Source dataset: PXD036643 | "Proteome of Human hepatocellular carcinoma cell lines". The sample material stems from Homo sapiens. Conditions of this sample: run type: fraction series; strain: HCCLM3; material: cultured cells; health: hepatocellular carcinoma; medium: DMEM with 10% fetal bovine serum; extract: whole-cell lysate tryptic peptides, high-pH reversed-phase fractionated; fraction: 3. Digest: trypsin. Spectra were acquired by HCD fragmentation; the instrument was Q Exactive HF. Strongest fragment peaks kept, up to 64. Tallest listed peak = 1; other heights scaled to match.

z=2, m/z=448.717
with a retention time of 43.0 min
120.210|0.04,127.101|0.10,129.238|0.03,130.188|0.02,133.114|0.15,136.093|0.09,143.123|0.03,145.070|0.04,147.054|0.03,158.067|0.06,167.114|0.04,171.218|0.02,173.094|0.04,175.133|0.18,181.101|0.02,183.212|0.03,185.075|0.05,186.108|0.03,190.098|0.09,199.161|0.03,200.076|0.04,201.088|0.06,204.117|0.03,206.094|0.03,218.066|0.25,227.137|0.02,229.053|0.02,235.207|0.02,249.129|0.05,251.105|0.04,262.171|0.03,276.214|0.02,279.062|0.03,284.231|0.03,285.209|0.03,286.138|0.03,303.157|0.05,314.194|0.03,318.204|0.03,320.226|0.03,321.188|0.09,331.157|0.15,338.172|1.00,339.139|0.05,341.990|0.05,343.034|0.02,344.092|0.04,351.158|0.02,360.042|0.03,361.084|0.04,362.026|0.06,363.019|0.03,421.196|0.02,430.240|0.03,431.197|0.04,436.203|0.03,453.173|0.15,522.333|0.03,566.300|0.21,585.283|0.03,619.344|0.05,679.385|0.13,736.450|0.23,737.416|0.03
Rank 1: C(+57.02)GLLDYR [90%]
Modifications: carbamidomethylation on C1
Theoretical neutral mass: 895.4222 Da
Explained intensity: 40%
Cleavages seen: 3 of 6
Organism: Homo sapiens
Residues the ladder does not order: C1-G2, L4-D5, Y6-R7
What each peak is:
120.210|0.04 unknown,127.101|0.10 unknown,129.238|0.03 unknown,130.188|0.02 unknown,133.114|0.15 unknown,136.093|0.09 unknown,143.123|0.03 unknown,145.070|0.04 unknown,147.054|0.03 unknown,158.067|0.06 unknown,167.114|0.04 unknown,171.218|0.02 unknown,173.094|0.04 unknown,175.133|0.18 unknown,181.101|0.02 unknown,183.212|0.03 unknown,185.075|0.05 unknown,186.108|0.03 unknown,190.098|0.09 unknown,199.161|0.03 unknown,200.076|0.04 unknown,201.088|0.06 unknown,204.117|0.03 unknown,206.094|0.03 unknown,218.066|0.25 b2,227.137|0.02 unknown,229.053|0.02 unknown,235.207|0.02 unknown,249.129|0.05 unknown,251.105|0.04 unknown,262.171|0.03 unknown,276.214|0.02 unknown,279.062|0.03 unknown,284.231|0.03 unknown,285.209|0.03 unknown,286.138|0.03 unknown,303.157|0.05 a3,314.194|0.03 unknown,318.204|0.03 unknown,320.226|0.03 unknown,321.188|0.09 unknown,331.157|0.15 b3,338.172|1.00 y2,339.139|0.05 unknown,341.990|0.05 unknown,343.034|0.02 unknown,344.092|0.04 unknown,351.158|0.02 unknown,360.042|0.03 unknown,361.084|0.04 unknown,362.026|0.06 unknown,363.019|0.03 unknown,421.196|0.02 unknown,430.240|0.03 unknown,431.197|0.04 unknown,436.203|0.03 y3-NH3,453.173|0.15 unknown,522.333|0.03 unknown,566.300|0.21 y4,585.283|0.03 unknown,619.344|0.05 unknown,679.385|0.13 y5,736.450|0.23 unknown,737.416|0.03 unknown